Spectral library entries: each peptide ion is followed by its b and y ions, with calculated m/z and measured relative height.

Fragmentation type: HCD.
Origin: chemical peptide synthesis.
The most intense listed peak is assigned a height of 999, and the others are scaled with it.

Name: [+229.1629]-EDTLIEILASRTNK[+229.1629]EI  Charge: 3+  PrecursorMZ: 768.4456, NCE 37
359.213 272 b1+
474.240 454 b2+
574.335 136 y8++
575.287 227 b3+
630.877 227 y9++
687.419 318 y10++
688.371 863 b4+
751.941 182 y11++
801.456 500 b5+
808.483 136 y12++
915.549 272 y14++
930.498 999 b6+
973.062 91 y15++
989.594 136 y6+
1043.582 500 b7+
1076.626 409 y7+
1147.663 363 y8+
1156.666 91 b8+
1260.747 227 y9+

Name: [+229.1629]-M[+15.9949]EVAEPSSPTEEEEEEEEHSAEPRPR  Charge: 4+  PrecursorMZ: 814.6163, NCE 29
175.119 11 y1+
263.166 74 y4++
272.172 53 y2+
377.206 42 b1+
406.722 11 y7++
475.252 42 y8++
506.248 200 b2+
525.326 273 y4+
539.773 32 y9++
604.294 42 y10++
605.317 337 b3+
654.368 11 y5+
668.816 42 y11++
676.354 494 b4+
725.405 11 y6+
727.317 147 y18+++
733.337 74 y12++
756.328 32 y19+++
797.858 84 y13++
805.396 999 b5+
812.437 21 y7+
817.690 63 y21+++
862.380 126 y14++
926.901 147 y15++
949.496 53 y8+
989.481 74 b7+
991.422 168 y16++
1041.946 200 y17++
1076.513 116 b8+
1078.539 53 y9+
1090.472 484 y18++
1133.988 126 y19++
1177.504 116 y20++
1207.581 11 y10+
1226.031 200 y21++

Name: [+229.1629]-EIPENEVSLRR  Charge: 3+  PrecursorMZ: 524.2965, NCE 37
175.119 410 y1+
222.656 30 y3++
266.172 40 y4++
315.706 230 y5++
331.220 90 y2+
359.213 380 b1+
380.227 30 y6++
437.249 210 y7++
444.304 150 y3+
472.297 999 b2+
501.770 10 y8++
531.336 180 y4+
550.296 330 y9++
569.350 30 b3+
606.838 170 y10++
630.405 80 y5+
698.392 440 b4+
698.885 150 b10++
759.447 30 y6+
812.435 220 b5+
873.490 40 y7+
941.478 180 b6+
1002.533 20 y8+
1099.585 70 y9+
1240.662 20 b9+

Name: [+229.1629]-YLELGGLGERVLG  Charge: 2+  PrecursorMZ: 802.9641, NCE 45
189.123 100 y2+
393.234 999 b1+
444.293 270 y4+
506.318 390 b2+
630.357 60 y6+
635.360 729 b3+
659.372 30 b10++
748.444 200 b4+
800.462 50 y8+
805.466 190 b5+
857.484 120 y9+
862.487 460 b6+
970.568 200 y10+
975.571 80 b7+
1032.593 60 b8+
1099.611 70 y11+
1161.635 50 b9+
1212.695 60 y12+

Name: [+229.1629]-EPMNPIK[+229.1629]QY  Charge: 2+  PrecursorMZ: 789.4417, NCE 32
359.213 999 b1+
439.271 30 y5++
456.266 70 b2+
496.292 10 y6++
587.306 120 b3+
610.339 100 y8++
634.875 450 b7++
667.398 310 y3+
698.905 380 b8++
701.349 400 b4+
798.402 70 b5+
877.534 619 y5+
911.486 160 b6+
991.577 220 y6+
1122.618 50 y7+
1219.671 999 y8+
1268.744 10 b7+

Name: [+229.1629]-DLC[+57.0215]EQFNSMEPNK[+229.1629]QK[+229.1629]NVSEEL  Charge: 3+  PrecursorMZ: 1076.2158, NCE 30
345.197 539 b1+
458.281 220 b2+
618.312 190 b3+
747.354 270 b4+
766.956 70 y9++
872.504 999 y11++
875.413 380 b5+
937.025 100 y12++
1002.545 80 y13++
1022.481 190 b6+
1026.500 110 b13++
1047.588 170 y7+
1090.529 90 b14++
1103.083 50 y15++
1136.524 160 b7+
1175.647 50 y8+
1176.617 110 y16++
1223.556 110 b8+
1240.646 40 y17++
1354.597 70 b9+
1483.640 170 b10+
1744.000 70 y11+

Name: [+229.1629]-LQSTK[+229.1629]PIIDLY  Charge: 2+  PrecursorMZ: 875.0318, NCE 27
295.165 30 y2+
343.254 50 b1+
471.313 50 b2+
508.829 90 b5++
557.355 10 b6++
558.345 10 b3+
613.897 150 b7++
659.393 20 b4+
670.439 200 b8++
727.953 999 b9++
733.413 50 y6+
784.495 539 b10++
1016.650 90 b5+
1090.671 20 y7+
1226.787 20 b7+
1278.751 40 y9+
1406.809 40 y10+

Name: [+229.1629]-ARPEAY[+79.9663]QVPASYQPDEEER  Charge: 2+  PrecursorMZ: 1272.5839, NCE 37
175.119 380 y1+
301.207 80 b1+
304.162 330 y2+
433.204 140 y3+
457.308 380 b2+
562.247 629 y4+
683.404 200 b4+
754.441 40 b5+
774.326 340 y6+
902.385 70 y7+
1065.448 70 y8+
1125.529 60 b7+
1152.480 60 y9+
1224.598 999 b8+
1320.570 250 y11+
1419.639 40 y12+
1770.841 50 b13+

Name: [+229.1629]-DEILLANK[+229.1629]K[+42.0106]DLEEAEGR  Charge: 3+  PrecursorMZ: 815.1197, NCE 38
175.119 330 y1+
232.140 999 y2+
345.197 509 b1+
361.183 80 y3+
402.198 10 y7++
432.220 410 y4+
474.240 809 b2+
561.263 250 y5+
587.324 619 b3+
678.419 130 b8++
690.305 90 y6+
700.408 629 b4+
723.393 60 y10++
763.471 90 b9++
780.415 70 y11++
803.389 619 y7+
813.492 330 b5+
815.934 140 y12++
820.985 420 b10++
872.476 70 y13++
877.527 50 b11++
884.529 120 b6+
918.416 130 y8+
929.018 90 y14++
942.048 80 b12++
985.560 40 y15++
998.572 50 b7+
1006.569 60 b13++
1042.088 50 b14++
1050.081 40 y16++
1088.522 100 y9+
1106.609 30 b15++
1135.120 70 b16++
1559.823 20 y11+
1630.860 10 y12+

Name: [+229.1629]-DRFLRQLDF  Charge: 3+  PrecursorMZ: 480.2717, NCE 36
166.086 799 y1+
251.153 450 b2++
281.113 250 y2+
345.197 450 b1+
381.229 250 b4++
459.280 999 b5++
501.298 899 b2+
523.309 100 b6++
547.809 300 y8++
579.851 200 b7++
637.364 100 b8++
678.357 100 y5+
761.451 100 b4+
791.441 300 y6+
938.509 250 y7+

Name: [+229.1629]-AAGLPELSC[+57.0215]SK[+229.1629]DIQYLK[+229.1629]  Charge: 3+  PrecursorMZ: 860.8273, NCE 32
301.207 480 b1+
372.244 320 b2+
376.276 599 y1+
429.266 999 b3+
489.360 280 y2+
542.350 959 b4+
652.423 240 y3+
683.429 40 y7++
726.945 40 y8++
768.445 240 b6+
780.482 240 y4+
786.945 40 b11++
806.960 80 y9++
844.458 360 b12++
850.476 80 y10++
881.529 120 b7+
893.566 280 y5+
901.000 40 b13++
907.018 80 y11++
965.029 120 b14++
968.561 80 b8+
1008.593 120 y6+
1020.066 320 y13++
1046.561 80 b15++
1105.119 40 y15++
1140.637 80 y16++
1215.624 40 b10+
1699.945 40 y10+

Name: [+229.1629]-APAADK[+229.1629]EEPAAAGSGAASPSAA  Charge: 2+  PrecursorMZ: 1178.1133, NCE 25
301.207 90 b1+
345.177 220 y4+
432.209 90 y5+
540.334 20 b4+
631.305 30 y8+
655.361 160 b5+
755.419 20 b11++
775.358 50 y10+
790.938 70 b12++
819.449 20 b13++
846.395 40 y11+
862.965 40 b14++
891.475 40 b15++
917.432 30 y12+
926.994 180 b16++
962.512 400 b17++
1006.028 999 b18++
1028.013 100 y21++
1085.522 130 y14+
1098.071 130 b20++
1133.589 250 b21++
1141.662 50 b7+
1270.704 140 b8+
1509.831 30 b11+
1580.868 40 b12+
1700.865 40 y17+

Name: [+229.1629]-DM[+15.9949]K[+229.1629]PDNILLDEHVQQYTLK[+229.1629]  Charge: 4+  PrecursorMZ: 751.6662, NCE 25
376.276 333 y1+
531.289 333 b5++
590.407 333 y3+
632.669 666 b12+++
665.692 666 b13+++
687.883 666 y9++
708.378 666 b14+++
753.471 333 y4+
805.419 333 b16+++
815.450 999 b10++
948.500 333 b12++
1009.588 333 y6+

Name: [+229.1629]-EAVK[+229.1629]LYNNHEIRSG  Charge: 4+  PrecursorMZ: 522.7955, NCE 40
163.071 30 y2+
319.172 120 y3+
349.683 260 y6++
359.213 130 b1+
406.704 50 y7++
430.250 190 b2+
432.257 599 y4+
443.792 999 b4++
500.334 639 b5++
529.318 120 b3+
552.975 30 b10+++
561.299 729 y5+
581.865 330 b6++
638.887 500 b7++
695.908 450 b8++
698.358 200 y6+
812.401 60 y7+
926.444 90 y8+
1089.507 50 y9+